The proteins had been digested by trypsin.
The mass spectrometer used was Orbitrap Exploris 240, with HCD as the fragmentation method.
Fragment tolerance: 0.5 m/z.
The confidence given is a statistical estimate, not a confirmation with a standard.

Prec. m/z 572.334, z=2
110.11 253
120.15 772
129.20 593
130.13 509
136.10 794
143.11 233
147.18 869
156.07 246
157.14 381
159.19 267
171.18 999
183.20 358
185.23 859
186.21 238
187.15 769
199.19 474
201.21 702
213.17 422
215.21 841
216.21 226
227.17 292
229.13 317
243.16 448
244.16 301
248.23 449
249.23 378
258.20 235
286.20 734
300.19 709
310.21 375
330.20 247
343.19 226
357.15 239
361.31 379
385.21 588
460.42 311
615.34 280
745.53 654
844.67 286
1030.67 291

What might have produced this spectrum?
1) LGEVGEVVITK (prob. 0.99)

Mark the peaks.
129.20 = y1-H2O; 143.11 = a2; 147.18 = y1; 171.18 = b2; 248.23 = y2; 300.19 = b3; 361.31 = y3; 460.42 = y4; 745.53 = y7; 844.67 = y8; 1030.67 = y10

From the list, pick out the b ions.
b2 and b3.